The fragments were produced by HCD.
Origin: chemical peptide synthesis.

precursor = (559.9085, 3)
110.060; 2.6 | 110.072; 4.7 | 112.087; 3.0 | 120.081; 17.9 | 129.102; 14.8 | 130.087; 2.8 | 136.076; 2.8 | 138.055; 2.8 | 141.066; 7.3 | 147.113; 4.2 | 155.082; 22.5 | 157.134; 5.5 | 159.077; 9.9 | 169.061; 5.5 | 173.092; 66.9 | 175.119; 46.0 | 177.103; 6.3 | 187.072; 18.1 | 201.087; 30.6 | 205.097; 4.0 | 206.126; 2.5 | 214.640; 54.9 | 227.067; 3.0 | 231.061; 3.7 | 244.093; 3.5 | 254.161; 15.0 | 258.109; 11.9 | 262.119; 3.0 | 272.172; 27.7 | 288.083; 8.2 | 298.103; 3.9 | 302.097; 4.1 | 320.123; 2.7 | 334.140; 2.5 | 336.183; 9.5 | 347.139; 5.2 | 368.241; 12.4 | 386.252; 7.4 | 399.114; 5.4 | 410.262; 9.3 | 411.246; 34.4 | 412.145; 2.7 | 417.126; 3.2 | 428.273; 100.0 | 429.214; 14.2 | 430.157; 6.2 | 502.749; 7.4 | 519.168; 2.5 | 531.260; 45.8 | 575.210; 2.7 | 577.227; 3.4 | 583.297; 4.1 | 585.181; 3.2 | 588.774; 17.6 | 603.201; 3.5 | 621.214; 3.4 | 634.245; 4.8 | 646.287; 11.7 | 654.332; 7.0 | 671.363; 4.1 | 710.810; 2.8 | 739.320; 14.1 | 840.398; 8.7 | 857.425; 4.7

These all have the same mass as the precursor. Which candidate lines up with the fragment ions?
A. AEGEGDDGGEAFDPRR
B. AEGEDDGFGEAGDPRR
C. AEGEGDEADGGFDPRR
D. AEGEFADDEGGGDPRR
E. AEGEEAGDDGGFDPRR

Answer B: AEGEDDGFGEAGDPRR. Ion matches (b and y): 9 for A, 15 for B, 8 for C, 8 for D and 8 for E.

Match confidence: confident
Labelled peaks: 112.087 imm R-NH3; 120.081 imm F; 159.077 internal-EG-CO; 169.061 internal-EG-H2O; 173.092 a2; 175.119 y1; 177.103 internal-GF-CO; 187.072 internal-EG; 201.087 b2; 205.097 internal-GF; 206.126 y3-NH3²⁺; 214.640 y3²⁺; 231.061 internal-DD; 244.093 internal-AGD; 254.161 internal-PR; 258.109 b3; 262.119 internal-GFG; 288.083 internal-DDG; 302.097 internal-GED; 320.123 internal-DGF; 334.140 internal-FGE; 336.183 y6²⁺; 410.262 y3-H2O; 411.246 y3-NH3; 417.126 internal-GEDD; 428.273 y3; 429.214 y8²⁺; 502.749 y9²⁺; 531.260 y10²⁺; 583.297 y5-NH3; 588.774 y11²⁺; 646.287 y12²⁺; 654.332 y6-NH3; 671.363 y6; 710.810 y13²⁺; 739.320 y14²⁺; 840.398 y8-NH3; 857.425 y8